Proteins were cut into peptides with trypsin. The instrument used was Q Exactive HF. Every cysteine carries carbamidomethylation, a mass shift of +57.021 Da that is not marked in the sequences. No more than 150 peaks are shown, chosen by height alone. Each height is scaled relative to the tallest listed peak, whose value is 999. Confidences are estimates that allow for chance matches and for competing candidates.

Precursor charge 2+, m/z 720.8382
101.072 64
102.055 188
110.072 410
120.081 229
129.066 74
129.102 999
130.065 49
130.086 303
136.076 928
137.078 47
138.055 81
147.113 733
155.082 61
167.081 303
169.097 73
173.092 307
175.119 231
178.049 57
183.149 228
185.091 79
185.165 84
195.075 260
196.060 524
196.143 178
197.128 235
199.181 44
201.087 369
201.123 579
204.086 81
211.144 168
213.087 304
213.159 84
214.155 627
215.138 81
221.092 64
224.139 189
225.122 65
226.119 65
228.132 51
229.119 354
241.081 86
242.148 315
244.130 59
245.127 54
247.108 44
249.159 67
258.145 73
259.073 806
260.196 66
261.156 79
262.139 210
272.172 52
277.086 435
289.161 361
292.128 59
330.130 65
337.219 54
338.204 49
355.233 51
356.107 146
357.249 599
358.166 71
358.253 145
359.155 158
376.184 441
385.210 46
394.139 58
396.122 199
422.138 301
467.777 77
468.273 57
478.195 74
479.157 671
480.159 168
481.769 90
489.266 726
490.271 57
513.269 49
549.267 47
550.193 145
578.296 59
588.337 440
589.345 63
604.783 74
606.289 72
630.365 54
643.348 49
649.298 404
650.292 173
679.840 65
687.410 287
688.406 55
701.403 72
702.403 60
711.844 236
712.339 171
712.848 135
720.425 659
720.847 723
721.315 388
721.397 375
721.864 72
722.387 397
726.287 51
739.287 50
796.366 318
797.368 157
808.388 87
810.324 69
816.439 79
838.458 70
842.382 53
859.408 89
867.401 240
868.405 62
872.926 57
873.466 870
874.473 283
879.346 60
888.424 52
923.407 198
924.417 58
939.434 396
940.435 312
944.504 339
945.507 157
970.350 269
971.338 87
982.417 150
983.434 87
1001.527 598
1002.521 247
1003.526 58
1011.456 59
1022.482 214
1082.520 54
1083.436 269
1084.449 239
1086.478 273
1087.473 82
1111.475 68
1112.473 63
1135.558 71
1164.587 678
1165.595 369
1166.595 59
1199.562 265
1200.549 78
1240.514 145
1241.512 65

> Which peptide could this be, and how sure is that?
EM(+15.99)YGAGEVVLNDK
Confidence: confident, 99%

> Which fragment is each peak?
  101.072 internal GA-CO
  102.055 a(1)
  129.066 internal GA
  129.102 y(1)-H2O
  130.086 y(1)-NH3
  136.076 immonium Y
  137.078 immonium Y isotope
  147.113 y(1)
  185.165 internal VL-CO
  201.123 internal EV-CO
  213.087 b(2)-CH4SO
  213.159 internal VL
  221.092 internal YG
  228.132 internal LN
  229.119 internal EV
  244.130 y(2)-H2O
  259.073 b(2)-H2O
  262.139 y(2)
  277.086 b(2)
  292.128 internal YGA
  359.155 y(3)-NH3
  376.184 y(3)
  385.210 internal GEVV
  422.138 b(3)-H2O
  479.157 b(4)-H2O
  480.159 b(4)-H2O isotope
  489.266 y(4)
  490.271 y(4) isotope
  550.193 b(5)-H2O
  588.337 y(5)
  589.345 y(5) isotope
  687.410 y(6)
  816.439 y(7)
  873.466 y(8)
  874.473 y(8) isotope
  944.504 y(9)
  945.507 y(9) isotope
  1001.527 y(10)
  1002.521 y(10) isotope
  1003.526 y(10) 2nd isotope
  1164.587 y(11)
  1165.595 y(11) isotope
  1166.595 y(11) 2nd isotope
Another precursor seems to contribute: QIIYDTEGM(+15.99)LNK [z=2] - b(2) 242.148, y(2) 261.156, b(3) 355.233, y(5) 578.296, y(7) 808.388, y(8) 923.407, y(9) 1086.478, y(10) 1199.562